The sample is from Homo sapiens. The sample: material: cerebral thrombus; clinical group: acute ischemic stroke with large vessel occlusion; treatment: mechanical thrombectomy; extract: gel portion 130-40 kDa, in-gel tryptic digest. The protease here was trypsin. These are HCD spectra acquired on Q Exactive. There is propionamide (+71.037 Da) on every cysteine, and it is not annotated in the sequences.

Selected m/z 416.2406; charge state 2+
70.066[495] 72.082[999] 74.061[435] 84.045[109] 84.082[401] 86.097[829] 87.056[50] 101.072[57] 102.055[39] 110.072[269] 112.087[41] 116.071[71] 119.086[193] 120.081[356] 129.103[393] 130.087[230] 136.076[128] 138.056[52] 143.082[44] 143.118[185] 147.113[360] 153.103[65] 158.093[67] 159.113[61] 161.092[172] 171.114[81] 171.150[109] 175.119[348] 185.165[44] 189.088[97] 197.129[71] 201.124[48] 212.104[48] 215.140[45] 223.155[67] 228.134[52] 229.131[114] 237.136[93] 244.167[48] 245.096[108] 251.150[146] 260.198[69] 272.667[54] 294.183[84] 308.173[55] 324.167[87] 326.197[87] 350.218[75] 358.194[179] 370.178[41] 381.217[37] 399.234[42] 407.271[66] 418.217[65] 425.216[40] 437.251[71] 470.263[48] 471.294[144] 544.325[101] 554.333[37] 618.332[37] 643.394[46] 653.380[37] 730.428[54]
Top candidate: TSVHLFK [0.99]
Modified residues: none
Precursor error: +1.9 ppm
Share of listed intensity explained: 60%
Bonds covered: 6 of 6
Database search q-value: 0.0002
Source protein: Coagulation factor XIII A chain (F13A1, P00488)
Residues: 49-55
Protein's organism: Homo sapiens
Precursor neutral mass: 830.467 Da
Cleavage: one end was not made by the enzyme
Order not shown by the fragments: none
Assignments:
70.066[495](unknown) 72.082[999](imm V) 74.061[435](a1) 84.045[109](unknown) 84.082[401](imm K-NH3) 86.097[829](imm L/I) 87.056[50](unknown) 101.072[57](unknown) 102.055[39](unknown) 110.072[269](imm H) 112.087[41](unknown) 116.071[71](unknown) 119.086[193](unknown) 120.081[356](imm F) 129.103[393](y1-H2O) 130.087[230](y1-NH3) 136.076[128](unknown) 138.056[52](unknown) 143.082[44](unknown) 143.118[185](unknown) 147.113[360](y1) 153.103[65](unknown) 158.093[67](unknown) 159.113[61](unknown) 161.092[172](a2) 171.114[81](unknown) 171.150[109](unknown) 175.119[348](unknown) 185.165[44](unknown) 189.088[97](b2) 197.129[71](unknown) 201.124[48](unknown) 212.104[48](unknown) 215.140[45](unknown) 223.155[67](internal HL-CO) 228.134[52](unknown) 229.131[114](unknown) 237.136[93](internal VH) 244.167[48](unknown) 245.096[108](unknown) 251.150[146](internal HL) 260.198[69](unknown) 272.667[54](y4++) 294.183[84](y2) 308.173[55](unknown) 324.167[87](internal SVH) 326.197[87](unknown) 350.218[75](internal VHL) 358.194[179](unknown) 370.178[41](unknown) 381.217[37](unknown) 399.234[42](unknown) 407.271[66](y3) 418.217[65](unknown) 425.216[40](b4) 437.251[71](internal SVHL) 470.263[48](unknown) 471.294[144](unknown) 544.325[101](y4) 554.333[37](unknown) 618.332[37](unknown) 643.394[46](y5) 653.380[37](unknown) 730.428[54](y6)